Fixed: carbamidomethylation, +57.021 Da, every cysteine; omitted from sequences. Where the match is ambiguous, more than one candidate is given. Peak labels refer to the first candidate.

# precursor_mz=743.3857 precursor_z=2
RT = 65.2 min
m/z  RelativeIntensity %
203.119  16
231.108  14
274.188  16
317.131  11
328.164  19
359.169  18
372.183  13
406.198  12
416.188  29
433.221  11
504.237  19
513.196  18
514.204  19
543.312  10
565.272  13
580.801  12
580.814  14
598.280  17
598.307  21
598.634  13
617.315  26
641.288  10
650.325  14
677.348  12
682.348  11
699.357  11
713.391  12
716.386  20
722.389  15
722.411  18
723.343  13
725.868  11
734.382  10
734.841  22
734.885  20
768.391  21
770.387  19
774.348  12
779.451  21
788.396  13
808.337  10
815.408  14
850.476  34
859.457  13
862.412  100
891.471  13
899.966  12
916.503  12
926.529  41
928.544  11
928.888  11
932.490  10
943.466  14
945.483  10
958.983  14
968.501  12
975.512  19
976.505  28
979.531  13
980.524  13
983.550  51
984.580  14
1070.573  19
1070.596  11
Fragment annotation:
  274.188 y(2)+ +VR
  504.237 y(4)+ +DD
  617.315 y(5)+ +L
  716.386 y(6)+ +V
  926.529 y(8)+ +PI
  983.550 y(9)+ +G
  1070.573 y(10)+ +S
  231.108 b(2)+ +(+26.02)-FG
  359.169 b(3)+ +Q
  416.188 b(4)+ +G
  770.387 b(8)+
  372.183 y(3)-NH3+
  699.357 y(6)-NH3+
  203.119 a(2)+
  734.382 prec-H2O++
  734.885 prec-NH3++
Peptide candidates:
* (+26.02)-FGQGSGPIVLDDVR: 0.85
* another sequence or form: 0.15
PTMs: an acetaldehyde adduct on the N-terminus; Calculated mass: 1484.7623 Da; Precursor mass error: -3.7 ppm; Explained intensity: 30%; Protein match: Scavenger receptor cysteine-rich domain-containing protein DMBT1 (DMBT1, Q9UGM3); Stretches of unproven order: F1-G2, P7-I8, V13-R14

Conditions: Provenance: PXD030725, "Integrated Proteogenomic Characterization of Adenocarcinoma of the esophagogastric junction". The specimen is from Homo sapiens. Sample conditions: material: esophagogastric junction tissue. Digestion: trypsin. The instrument used was autoflex.